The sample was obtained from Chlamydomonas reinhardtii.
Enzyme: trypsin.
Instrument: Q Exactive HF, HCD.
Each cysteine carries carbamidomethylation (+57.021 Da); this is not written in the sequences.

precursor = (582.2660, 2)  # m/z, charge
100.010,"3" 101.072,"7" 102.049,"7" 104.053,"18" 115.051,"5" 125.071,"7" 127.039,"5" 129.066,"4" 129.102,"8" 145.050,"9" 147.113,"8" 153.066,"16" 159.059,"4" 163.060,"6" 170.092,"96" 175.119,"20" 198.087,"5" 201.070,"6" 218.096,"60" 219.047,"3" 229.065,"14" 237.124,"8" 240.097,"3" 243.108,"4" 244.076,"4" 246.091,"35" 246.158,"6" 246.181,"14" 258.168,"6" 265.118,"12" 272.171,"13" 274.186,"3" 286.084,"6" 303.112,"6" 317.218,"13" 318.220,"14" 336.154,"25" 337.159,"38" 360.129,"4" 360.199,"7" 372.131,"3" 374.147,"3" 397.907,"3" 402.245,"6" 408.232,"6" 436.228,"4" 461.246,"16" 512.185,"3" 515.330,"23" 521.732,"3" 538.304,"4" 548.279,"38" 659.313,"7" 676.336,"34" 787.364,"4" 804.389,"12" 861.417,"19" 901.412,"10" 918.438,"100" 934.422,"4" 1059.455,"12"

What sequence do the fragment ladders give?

The precursor at m/z 582.2660 with charge 2+ has a neutral mass of 1162.517 Da.

y ions, from the C-terminus, starting at water plus a proton (19.018):
y1 175.119: +156.101 = R
y2 246.158: +71.039 = A
y3 360.199: +114.041 = N
y4 461.246: +101.047 = T
y5 548.279: +87.033 = S
y6 676.336: +128.057 = Q
y7 804.389: +128.053 = Q
y8 861.417: +57.028 = G
y9 918.438: +57.021 = G
Step from the final y ion to the whole peptide (MH+): 245.09 = possibly M + N (order not shown)

b ladder (N-terminus first), start = proton (1.007):
b2 246.091: +245.084 = possibly M + N (order not shown)
b3 303.112: +57.021 = G
b4 360.129: +57.017 = G

Together the steps give <gap 245.084>GGQQSTNAR, with each open stretch written as its mass.

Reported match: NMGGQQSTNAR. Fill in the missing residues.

245.084 Da is NM, whose residues add up to 245.083.
Peptide mass: 1162.515 Da (calculated).

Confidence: 0.99
Labelled peaks:
175.119	y1
246.158	y2
360.199	y3
461.246	y4
548.279	y5
676.336	y6
804.389	y7
861.417	y8
918.438	y9
246.091	b2
303.112	b3
360.129	b4
659.313	y6-17
787.364	y7-17
901.412	y9-17
229.065	b2-17
286.084	b3-17
218.096	a2
115.051	int GG
243.108	int GGQ
374.147	int MGGQ
101.072	imm(Q)
104.053	imm(M)